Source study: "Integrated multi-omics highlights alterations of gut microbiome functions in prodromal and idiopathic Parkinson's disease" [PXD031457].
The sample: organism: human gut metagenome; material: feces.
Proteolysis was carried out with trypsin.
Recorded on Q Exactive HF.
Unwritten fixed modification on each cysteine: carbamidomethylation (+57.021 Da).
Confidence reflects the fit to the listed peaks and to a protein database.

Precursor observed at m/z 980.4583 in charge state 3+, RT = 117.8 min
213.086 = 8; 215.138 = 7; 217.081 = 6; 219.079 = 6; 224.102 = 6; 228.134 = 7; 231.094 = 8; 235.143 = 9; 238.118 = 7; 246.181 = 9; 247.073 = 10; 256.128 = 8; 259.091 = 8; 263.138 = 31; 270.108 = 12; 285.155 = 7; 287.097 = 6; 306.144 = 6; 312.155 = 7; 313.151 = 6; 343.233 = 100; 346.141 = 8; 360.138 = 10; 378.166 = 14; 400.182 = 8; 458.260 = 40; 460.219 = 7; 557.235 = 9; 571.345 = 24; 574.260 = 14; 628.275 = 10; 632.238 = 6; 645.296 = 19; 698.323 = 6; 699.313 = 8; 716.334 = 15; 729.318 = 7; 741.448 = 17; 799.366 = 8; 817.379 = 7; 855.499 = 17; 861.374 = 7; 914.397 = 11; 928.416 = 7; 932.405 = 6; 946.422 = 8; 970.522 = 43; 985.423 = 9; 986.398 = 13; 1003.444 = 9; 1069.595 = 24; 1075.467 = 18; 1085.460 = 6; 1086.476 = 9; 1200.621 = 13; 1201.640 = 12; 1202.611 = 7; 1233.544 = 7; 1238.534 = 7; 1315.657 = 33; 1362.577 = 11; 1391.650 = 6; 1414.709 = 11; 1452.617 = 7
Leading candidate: ESAPGTGFNAATEEYVDMVDNGILDPVK - 99%
Modifications: none
Formula: C127H195N31O47S
Calculated monoisotopic mass: 2938.3542 Da
Explained intensity: 75%
Bond coverage: 17 of 27
Assignments: 213.09 = DP internal, 217.08 = b2, 219.08 = DM-28 internal, 235.14 = YV-28 internal, 238.12 = SAP-18 internal, 246.18 = y2, 247.07 = DM internal, 256.13 = SAP internal, 259.09 = EE internal, 263.14 = YV internal, 270.11 = b3-18, 285.16 = NGI internal, 287.10 = DNG internal, 306.14 = TGF internal, 312.16 = DPV internal, 313.15 = SAPG internal, 343.23 = y3, 346.14 = VDM internal, 360.14 = TEE internal, 378.17 = YVD internal, 400.18 = DNGI internal, 458.26 = y4, 460.22 = PGTGF internal, 571.35 = y5, 574.26 = PGTGFN internal, 729.32 = b8-18, 741.45 = y7, 855.50 = y8, 861.37 = b9, 914.40 = b10-18, 932.41 = b10, 970.52 = y9, 985.42 = b11-18, 1003.44 = b11, 1069.60 = y10, 1086.48 = b12-18, 1200.62 = y11, 1233.54 = b13, 1315.66 = y12, 1362.58 = b14, 1414.71 = y13